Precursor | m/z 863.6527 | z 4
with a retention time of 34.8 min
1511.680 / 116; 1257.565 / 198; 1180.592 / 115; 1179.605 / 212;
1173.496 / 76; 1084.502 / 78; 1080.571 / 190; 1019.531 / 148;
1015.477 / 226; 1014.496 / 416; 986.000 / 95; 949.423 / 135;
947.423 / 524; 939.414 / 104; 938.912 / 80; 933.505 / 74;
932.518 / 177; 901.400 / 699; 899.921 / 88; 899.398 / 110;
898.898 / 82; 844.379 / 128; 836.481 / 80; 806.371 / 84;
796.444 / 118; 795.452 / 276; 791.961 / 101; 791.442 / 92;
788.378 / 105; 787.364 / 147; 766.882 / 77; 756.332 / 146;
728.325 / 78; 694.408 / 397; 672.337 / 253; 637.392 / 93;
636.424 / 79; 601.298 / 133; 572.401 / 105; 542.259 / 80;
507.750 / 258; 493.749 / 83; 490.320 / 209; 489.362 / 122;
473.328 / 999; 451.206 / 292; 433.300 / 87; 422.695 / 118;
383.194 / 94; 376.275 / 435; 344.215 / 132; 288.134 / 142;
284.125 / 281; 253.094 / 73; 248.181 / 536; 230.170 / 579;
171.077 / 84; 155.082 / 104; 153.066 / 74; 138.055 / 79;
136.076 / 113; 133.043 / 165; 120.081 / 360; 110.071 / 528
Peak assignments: 376.275 y(1)+; 433.300 y(2)+; 490.320 y(3)+; 637.392 y(4)+; 694.408 y(5)+; 795.452 y(6)+; 932.518 y(7)+; 1019.531 y(8)+; 1511.680 y(12)+; 756.332 y(12)++; 898.898 y(15)++; 947.423 y(16)++; 344.215 b(1)+; 601.298 b(3)+; 672.337 b(4)+; 787.364 b(5)+; 844.379 b(6)+; 901.400 b(7)+; 1014.496 b(8)+; 938.912 y(16)-NH3++; 1257.565 b(10)-H2O+; 155.082 internal PG; 284.125 internal PGE; 383.194 internal PGEV; 110.071 immonium H; 120.081 immonium F; 133.043 immonium C(cam); 230.170 cleaved tag; 899.398 y(15)++ isotope; 939.414 y(16)-NH3++ isotope
Ranked matches:
* [TMT6plex]-NPC[Carbamidomethyl]AN[Deamidated]GGLC[Carbamidomethyl]TVLAPGEVGC[Carbamidomethyl]DC[Carbamidomethyl]SHTGFGGK[TMT6plex]: 99%
Elemental formula: C137[13C]8H229N39[15N]2O48S4 | Theoretical neutral mass: 3450.5831 Da | Bonds covered: 18 of 28 | Taxon: Homo sapiens | Neutral mass: 3450.582 Da

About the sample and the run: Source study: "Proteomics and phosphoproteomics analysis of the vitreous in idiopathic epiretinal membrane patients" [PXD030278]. The sample analysed here came from Homo sapiens. Recorded for this sample: material: vitreous humor. Digestion protease: trypsin. Instrument: Orbitrap Exploris 480; fragmentation: HCD.